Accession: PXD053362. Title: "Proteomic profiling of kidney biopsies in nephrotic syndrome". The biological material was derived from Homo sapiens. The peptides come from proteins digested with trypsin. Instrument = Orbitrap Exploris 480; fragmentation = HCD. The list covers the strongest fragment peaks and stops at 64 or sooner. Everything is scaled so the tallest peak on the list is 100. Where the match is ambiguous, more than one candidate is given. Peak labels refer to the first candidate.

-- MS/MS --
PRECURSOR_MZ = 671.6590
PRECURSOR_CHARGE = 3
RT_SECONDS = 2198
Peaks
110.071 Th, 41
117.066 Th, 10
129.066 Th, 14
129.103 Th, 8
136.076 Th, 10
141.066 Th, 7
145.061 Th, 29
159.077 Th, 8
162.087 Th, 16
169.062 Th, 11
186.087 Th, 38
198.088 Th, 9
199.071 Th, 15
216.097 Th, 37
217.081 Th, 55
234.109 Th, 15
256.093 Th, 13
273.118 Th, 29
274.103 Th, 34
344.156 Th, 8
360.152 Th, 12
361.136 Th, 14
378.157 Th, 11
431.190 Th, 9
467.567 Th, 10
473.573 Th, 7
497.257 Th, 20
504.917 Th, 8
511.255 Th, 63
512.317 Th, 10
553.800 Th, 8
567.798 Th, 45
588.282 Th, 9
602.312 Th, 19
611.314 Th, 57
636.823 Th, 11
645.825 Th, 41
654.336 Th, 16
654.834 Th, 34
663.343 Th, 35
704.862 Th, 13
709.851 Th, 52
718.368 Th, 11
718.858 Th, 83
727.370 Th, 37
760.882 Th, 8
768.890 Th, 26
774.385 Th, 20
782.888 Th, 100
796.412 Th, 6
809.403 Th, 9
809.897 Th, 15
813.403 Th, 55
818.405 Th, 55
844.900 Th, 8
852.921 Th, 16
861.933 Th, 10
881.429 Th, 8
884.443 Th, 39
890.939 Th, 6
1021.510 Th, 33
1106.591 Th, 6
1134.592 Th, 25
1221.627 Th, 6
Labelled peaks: 110.071 (Imm-H), 117.066 (SG-28 internal), 141.066 (AS-18 internal), 145.061 (SG internal), 159.077 (AS internal), 186.087 (GQ internal), 216.097 (y2-18), 217.081 (y2-17), 234.109 (y2), 273.118 (y3-18), 274.103 (y3-17), 344.156 (SQQ internal), 360.152 (y4-18), 361.136 (y4-17), 378.157 (y4), 431.190 (y5-18), 511.255 (b9^2+), 512.317 (b4), 567.798 (b10^2+), 602.312 (b11-18^2+), 611.314 (b11^2+), 645.825 (b12-18^2+), 654.834 (b12^2+), 709.851 (b13-18^2+), 718.858 (b13^2+), 774.385 (b14-17^2+), 782.888 (b14^2+), 809.403 (b15-18^2+), 809.897 (b15-17^2+), 813.403 (b7), 818.405 (b15^2+), 852.921 (b16-18^2+), 861.933 (b16^2+), 881.429 (b17-18^2+), 884.443 (b8), 1021.510 (b9), 1106.591 (a10), 1134.592 (b10), 1221.627 (b11)
Peptide call: RLLEGEDAHLSSQQASGQS (confident)
Modified residues: none
Mass error: -0.4 ppm
Explained intensity: 78%
Backbone bonds with an ion: 12 of 18
Protein match: Keratin, type I cytoskeletal 16 (KRT16, P08779)
Location: 419-437
Species: Homo sapiens
Precursor neutral mass: 2011.955 Da
Termini: one end was not made by the enzyme
Order not fixed by the main ion series: R1-E4, G5-D7, Q18-S19